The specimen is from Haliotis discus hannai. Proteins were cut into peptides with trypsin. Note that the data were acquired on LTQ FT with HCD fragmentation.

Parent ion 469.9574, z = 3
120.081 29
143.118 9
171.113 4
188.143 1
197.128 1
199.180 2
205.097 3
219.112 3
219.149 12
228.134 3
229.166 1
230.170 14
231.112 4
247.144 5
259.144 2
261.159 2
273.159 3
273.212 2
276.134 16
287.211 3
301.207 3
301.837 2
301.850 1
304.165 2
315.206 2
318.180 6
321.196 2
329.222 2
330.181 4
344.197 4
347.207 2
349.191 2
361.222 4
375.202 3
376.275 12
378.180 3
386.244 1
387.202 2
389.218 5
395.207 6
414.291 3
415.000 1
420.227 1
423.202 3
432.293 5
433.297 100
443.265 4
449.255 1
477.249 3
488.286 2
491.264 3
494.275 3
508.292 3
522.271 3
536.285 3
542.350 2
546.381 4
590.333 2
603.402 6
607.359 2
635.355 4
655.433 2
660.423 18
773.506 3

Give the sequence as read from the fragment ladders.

The precursor at m/z 469.9574, charge 3+, has a neutral mass of 1406.850 Da.

y series from the C-terminal end, starting value H2O + H+ (19.018):
y1 376.275: +357.257 = K(+229.16)
y2 433.297: +57.022 = G
y3 546.381: +113.084 = L/I
y4 603.402: +57.021 = G
y5 660.423: +57.021 = G
y6 773.506: +113.083 = L/I
The last y ion falls 634.35 short of MH+, which corresponds to a gap (residues unknown)

From a start of one proton (1.007), the b ions read from the N-terminal end:
b2 247.144: +246.137 = a gap that could be F + V
b3 318.180: +71.036 = A
b4 375.202: +57.022 = G
b5 522.271: +147.069 = F
b6 635.355: +113.084 = L/I

The steps fix {246.137}AGFLLGGLGK[+229.1629], where a mass stands for residues that they leave open. L = Leu or Ile.

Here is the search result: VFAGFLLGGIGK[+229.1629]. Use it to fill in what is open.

- VF: calculated 246.137, observed 246.137
Calculated mass 1406.849 Da; observed 1406.850 Da.

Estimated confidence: almost certain, 99%
Labelled peaks: y2 (433.30) | immonium F (120.08) | y5 (660.42) | int. FAG (276.13) | intact tag (230.17) | y1 (376.28) | a2 (219.15) | int. LG-CO (143.12) | y4 (603.40) | b3 (318.18) | int. AGFL (389.22) | b2 (247.14) | y3 (546.38) | int. LG (171.11) | b6 (635.36) | int. FA (219.11) | y6 (773.51) | int. FAGF (423.20) | b4 (375.20) | a5 (494.28) | b5 (522.27) | int. LGG (228.13) | int. GF (205.10) | int. FL (261.16) | a6 (607.36) | a4 (347.21)